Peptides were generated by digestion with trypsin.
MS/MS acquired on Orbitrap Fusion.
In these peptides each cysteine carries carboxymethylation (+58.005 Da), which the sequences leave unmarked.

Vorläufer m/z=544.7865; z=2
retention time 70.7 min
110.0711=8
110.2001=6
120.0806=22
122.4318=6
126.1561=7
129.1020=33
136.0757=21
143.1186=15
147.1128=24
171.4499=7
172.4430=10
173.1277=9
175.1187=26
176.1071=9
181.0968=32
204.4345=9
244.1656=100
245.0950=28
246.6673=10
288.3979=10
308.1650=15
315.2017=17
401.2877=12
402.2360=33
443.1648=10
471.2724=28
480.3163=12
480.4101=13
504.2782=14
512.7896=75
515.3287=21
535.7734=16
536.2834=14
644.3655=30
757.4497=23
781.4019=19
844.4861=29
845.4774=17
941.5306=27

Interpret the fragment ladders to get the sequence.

The precursor is at m/z 544.7865, its charge is 2+, and its neutral mass is 1087.558 Da.

y series (read from the C-terminus; start 19.018, water plus a proton):
y1 147.1128: +128.0950 = K
y2 244.1656: +97.0528 = P
y3 315.2017: +71.0361 = A
y4 402.2360: +87.0343 = S
y5 515.3287: +113.0927 = L/I
y6 644.3655: +129.0368 = E
y7 757.4497: +113.0842 = L/I
y8 844.4861: +87.0364 = S
y9 941.5306: +97.0445 = P
How far from the last y ion to MH+? 147.04 = M(+15.99)

The match is the peptide M(ox)PSLEISAPK. Its calculated mass is 1087.558 Da. The mass differences alone cannot distinguish L from I.

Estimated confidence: 99%
Peak labels:
129.1020 y1-H2O
147.1128 y1
181.0968 b2-CH4SO
244.1656 y2
245.0950 b2
315.2017 y3
402.2360 y4
471.2724 y9++
512.7896 precursor-CH4SO++
515.3287 y5
535.7734 precursor-H2O++
536.2834 precursor-NH3++
644.3655 y6
757.4497 y7
844.4861 y8
941.5306 y9